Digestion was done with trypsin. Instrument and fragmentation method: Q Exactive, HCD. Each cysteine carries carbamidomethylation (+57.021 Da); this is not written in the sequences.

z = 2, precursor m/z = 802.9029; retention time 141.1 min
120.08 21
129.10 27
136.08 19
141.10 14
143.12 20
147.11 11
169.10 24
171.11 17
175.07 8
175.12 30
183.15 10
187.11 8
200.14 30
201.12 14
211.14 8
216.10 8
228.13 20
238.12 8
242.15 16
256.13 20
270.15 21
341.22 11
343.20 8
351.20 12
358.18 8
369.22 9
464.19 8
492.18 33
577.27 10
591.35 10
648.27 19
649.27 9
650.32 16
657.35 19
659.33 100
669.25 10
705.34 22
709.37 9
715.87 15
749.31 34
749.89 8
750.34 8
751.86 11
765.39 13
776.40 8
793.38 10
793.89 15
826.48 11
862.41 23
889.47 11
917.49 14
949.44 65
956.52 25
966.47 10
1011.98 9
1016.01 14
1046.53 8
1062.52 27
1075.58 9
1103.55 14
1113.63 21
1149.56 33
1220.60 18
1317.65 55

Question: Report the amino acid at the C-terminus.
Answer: Glutamate, written E.

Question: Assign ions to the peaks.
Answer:
internal PA-CO	141.10
internal PA	169.10
b2+	175.07
internal LP-CO	183.15
internal SL	201.12
internal LP	211.14
internal PAS-H2O	238.12
internal PAS	256.13
b3-H2O+	270.15
internal SLPA	369.22
y4+	492.18
y5+	648.27
y12-H2O++	650.32
y12++	659.33
y13++	715.87
y7+	862.41
y8+	949.44
y9+	1062.52
b11+	1113.63
y10+	1149.56
y11+	1220.60
y12+	1317.65

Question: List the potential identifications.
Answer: SSLPASLSLTRPCSE
How sure: 0.99
Alternatives: none found

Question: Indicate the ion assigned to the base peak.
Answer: Assignment for m/z 659.33: y12++, i.e. the last 12 residues (PASLSLTRPCSE), charge 2+.

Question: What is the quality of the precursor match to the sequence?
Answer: The theoretical m/z is 802.9011, which gives an error of +2.3 ppm.